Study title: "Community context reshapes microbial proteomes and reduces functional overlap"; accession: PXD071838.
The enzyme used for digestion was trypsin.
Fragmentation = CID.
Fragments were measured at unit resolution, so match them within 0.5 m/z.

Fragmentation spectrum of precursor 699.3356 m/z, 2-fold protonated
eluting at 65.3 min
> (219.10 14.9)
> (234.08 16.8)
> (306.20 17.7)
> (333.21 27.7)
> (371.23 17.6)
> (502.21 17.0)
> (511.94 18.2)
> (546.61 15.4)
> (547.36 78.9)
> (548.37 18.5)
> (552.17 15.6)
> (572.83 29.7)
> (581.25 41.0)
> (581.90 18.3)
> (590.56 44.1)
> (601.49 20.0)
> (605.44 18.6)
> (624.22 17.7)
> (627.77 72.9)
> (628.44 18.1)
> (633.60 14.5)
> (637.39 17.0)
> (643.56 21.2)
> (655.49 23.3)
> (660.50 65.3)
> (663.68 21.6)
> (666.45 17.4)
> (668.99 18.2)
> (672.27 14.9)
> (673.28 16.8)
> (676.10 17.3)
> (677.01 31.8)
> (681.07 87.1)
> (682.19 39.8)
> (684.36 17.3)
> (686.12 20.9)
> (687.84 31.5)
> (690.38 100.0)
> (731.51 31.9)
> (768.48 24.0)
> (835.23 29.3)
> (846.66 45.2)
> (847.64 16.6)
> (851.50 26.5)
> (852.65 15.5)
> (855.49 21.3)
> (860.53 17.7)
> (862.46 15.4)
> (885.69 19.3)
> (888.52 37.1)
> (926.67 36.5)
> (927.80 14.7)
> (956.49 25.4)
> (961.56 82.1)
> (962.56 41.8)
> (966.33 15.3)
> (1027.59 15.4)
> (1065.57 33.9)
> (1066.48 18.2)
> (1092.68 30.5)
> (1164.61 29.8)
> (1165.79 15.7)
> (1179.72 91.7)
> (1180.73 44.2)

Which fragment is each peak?
690.38 parent-H2O++
1179.72 y11
961.56 y9
547.36 y5
660.50 y6
846.66 y8
1180.73 y11 isotope
590.56 y11++
962.56 y9 isotope
1065.57 b10
731.51 y7
1092.68 y10
1164.61 b11
333.21 y3
851.50 b8
548.37 y5 isotope
1066.48 b10 isotope
306.20 b3
847.64 y8 isotope
1165.79 b11 isotope
552.17 b5
852.65 b8 isotope
219.10 b2

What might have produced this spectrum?
AFSMDDAIDVVSK
ID confidence: 99%

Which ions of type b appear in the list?
b2, b3, b5, b8, b10 and b11.

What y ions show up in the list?
y3, y5, y6, y7, y8, y9, y10 and y11.

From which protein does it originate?
Alpha-1,4 glucan phosphorylase (SAMN02745229_03472, A0A1M6D8T3, Butyrivibrio fibrisolvens), residues 307 to 319.